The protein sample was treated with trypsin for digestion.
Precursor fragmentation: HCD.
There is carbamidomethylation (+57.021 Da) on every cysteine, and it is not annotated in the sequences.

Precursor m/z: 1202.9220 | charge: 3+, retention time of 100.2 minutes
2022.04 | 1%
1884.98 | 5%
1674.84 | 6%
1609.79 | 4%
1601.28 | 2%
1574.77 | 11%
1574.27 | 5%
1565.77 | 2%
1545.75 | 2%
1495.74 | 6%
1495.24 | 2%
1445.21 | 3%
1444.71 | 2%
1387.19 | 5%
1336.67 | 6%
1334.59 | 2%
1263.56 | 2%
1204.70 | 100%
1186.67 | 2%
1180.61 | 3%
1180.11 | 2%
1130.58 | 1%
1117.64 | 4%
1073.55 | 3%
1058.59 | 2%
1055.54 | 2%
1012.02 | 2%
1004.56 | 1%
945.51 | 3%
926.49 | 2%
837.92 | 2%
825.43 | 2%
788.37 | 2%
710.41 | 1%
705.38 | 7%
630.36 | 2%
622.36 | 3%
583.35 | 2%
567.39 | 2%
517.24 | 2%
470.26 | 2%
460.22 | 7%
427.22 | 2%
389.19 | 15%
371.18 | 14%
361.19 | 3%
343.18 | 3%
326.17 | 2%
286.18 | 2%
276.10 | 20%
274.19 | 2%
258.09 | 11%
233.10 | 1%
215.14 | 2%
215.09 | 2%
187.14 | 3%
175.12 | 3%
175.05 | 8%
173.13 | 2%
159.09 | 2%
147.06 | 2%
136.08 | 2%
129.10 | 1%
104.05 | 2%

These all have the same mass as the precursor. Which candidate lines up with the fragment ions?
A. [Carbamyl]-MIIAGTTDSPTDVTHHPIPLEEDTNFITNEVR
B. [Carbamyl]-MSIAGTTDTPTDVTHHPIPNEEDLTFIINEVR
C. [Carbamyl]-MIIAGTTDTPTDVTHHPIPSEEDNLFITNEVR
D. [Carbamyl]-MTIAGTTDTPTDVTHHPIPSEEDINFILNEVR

The answer is D. How many b and y ions does each candidate match? 5 for A, 5 for B, 6 for C and 23 for D.

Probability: 0.99
Peak assignments:
M immonium	104.05
a(1)	147.06
b(1)	175.05
y(1)	175.12
int(TI-CO)	187.14
int(TI)	215.14
b(2)-H2O	258.09
y(2)	274.19
b(2)	276.10
int(TIA)	286.18
a(3)	361.19
b(3)-H2O	371.18
b(3)	389.19
int(IPSE)	427.22
b(4)	460.22
int(ILNE)	470.26
b(5)	517.24
y(5)	630.36
y(14)^2	837.92
y(8)	1004.56
y(9)	1117.64
y(19)^2	1130.58
y(20)^2	1180.11
y(20)^2 13C	1180.61
y(23)^2	1336.67
y(24)^2	1387.19
y(25)^2	1444.71
y(25)^2 13C	1445.21
y(26)^2	1495.24
y(26)^2 13C	1495.74
b(28)^2	1545.75
y(28)-NH3^2	1565.77
y(28)^2	1574.27
y(28)^2 13C	1574.77
y(29)-NH3^2	1601.28
y(29)^2	1609.79
y(14)	1674.84
y(16)	1884.98
y(17)	2022.04